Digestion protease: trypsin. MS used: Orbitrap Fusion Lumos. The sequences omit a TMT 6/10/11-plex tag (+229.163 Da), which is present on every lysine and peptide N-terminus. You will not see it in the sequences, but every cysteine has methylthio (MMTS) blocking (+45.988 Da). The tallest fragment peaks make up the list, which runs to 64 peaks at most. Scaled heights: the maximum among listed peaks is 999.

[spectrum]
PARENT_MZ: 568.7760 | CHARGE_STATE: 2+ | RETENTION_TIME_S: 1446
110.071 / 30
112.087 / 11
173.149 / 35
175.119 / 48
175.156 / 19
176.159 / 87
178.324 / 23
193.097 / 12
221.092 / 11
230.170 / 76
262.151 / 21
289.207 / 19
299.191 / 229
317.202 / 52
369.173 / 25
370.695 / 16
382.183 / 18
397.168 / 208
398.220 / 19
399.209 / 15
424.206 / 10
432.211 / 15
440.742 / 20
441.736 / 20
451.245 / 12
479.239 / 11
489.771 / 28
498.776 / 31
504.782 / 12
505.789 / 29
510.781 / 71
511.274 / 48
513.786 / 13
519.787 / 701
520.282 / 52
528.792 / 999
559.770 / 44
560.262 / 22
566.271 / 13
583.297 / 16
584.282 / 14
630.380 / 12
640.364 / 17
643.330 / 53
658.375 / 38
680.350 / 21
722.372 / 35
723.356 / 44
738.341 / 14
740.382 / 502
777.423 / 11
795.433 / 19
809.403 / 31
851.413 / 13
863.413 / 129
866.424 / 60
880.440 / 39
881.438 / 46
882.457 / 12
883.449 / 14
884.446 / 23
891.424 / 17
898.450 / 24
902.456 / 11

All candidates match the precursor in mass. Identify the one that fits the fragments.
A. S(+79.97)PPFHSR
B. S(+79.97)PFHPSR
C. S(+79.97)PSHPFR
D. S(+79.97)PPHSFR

Selected: A, S(+79.97)PPFHSR. Number of matched b and y ions: 8 for A, 6 for B, 5 for C and 5 for D.

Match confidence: very high
Fragment assignments:
imm H: 110.071
imm R-NH3: 112.087
y1: 175.119
tag ion: 230.170
y2: 262.151
a1: 369.173
y6++: 370.695
y3-NH3: 382.183
b1: 397.168
y3: 399.209
internal PPFH: 479.239
precursor-H3PO4++: 519.787
precursor-H2O++: 559.770
precursor-NH3++: 560.262
internal PPFHS: 566.271
b4-H3PO4: 640.364
y5: 643.330
y6-H2O: 722.372
y6-NH3: 723.356
b4: 738.341
y6: 740.382
b5-H3PO4: 777.423